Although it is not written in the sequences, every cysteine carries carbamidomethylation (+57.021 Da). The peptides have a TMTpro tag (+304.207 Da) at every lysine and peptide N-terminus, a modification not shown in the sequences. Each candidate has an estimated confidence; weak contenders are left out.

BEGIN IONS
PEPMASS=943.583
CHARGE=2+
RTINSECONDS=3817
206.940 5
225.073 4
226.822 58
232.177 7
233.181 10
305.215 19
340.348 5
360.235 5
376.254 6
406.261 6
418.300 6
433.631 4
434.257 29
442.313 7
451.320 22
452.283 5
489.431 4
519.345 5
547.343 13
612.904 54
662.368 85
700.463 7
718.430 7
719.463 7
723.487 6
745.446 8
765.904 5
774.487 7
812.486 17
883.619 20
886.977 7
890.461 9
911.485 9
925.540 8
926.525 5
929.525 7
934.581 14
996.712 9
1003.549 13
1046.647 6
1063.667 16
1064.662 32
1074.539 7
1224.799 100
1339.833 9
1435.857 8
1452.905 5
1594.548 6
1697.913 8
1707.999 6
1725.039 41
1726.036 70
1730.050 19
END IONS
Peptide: ELDPMIKK (tentative, 50%); ELDPMLKK (tentative, 50%)
I/L variants: identical fragment masses.
Peak annotations (top candidate):
- y1 +K, 451.320
- y2 +K, 883.619
- y3 +I, 996.712
- y5 +PM, 1224.799
- y5^2, 612.904
- y6 +D, 1339.833
- y7 +L, 1452.905
- b1 +E, 434.257
- b2 +L, 547.343
- b3 +D, 662.368
- b5 +PM, 890.461
- b6 +I, 1003.549
- b7 +K, 1435.857
- b7^2, 718.430
- a1, 406.261
- a2, 519.345
- parent-18^2, 934.581
- int. PMIK, 774.487
- intact tag, 305.215

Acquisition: Enzyme used for proteolysis: trypsin. The peptides were measured on Orbitrap Fusion Lumos.